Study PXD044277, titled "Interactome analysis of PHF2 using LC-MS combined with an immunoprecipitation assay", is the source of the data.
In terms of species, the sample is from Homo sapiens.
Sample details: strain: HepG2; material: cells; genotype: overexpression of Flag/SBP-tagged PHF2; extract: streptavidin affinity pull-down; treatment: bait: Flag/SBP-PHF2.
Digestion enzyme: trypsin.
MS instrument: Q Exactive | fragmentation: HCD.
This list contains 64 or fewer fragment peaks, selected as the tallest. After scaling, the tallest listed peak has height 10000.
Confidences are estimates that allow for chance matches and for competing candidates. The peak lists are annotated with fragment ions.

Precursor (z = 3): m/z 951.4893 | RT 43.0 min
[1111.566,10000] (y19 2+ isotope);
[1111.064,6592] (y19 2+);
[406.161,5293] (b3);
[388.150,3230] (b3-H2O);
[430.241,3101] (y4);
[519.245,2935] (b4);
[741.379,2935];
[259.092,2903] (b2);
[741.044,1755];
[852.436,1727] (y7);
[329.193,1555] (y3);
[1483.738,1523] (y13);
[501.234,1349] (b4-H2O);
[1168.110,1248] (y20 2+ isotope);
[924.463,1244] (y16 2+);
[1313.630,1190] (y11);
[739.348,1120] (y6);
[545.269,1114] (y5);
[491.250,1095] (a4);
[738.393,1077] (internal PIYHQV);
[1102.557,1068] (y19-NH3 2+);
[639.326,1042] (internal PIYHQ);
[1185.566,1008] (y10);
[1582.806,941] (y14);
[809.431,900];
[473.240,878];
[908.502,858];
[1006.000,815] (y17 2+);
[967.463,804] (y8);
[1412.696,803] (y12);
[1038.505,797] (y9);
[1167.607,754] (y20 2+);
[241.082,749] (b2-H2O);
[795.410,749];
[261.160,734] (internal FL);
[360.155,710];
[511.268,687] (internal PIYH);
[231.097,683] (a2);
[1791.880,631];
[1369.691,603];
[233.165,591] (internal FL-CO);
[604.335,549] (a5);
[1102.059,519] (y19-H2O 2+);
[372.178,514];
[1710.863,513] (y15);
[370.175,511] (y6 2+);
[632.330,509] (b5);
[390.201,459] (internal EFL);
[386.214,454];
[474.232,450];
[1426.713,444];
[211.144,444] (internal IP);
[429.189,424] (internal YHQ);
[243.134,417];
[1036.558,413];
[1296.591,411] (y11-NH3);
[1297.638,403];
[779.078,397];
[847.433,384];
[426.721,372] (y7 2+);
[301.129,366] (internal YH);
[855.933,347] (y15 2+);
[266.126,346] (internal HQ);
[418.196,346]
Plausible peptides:
  EEFLIPIYHQVAVQFADLH(cam)DTPGR (prob. 90%)
Modifications: carbamidomethylation on H19; Formula: C131H194N34O38; Backbone bonds with an ion: 19 of 23; Residues whose order the peaks leave open: P6-I7, P22-R24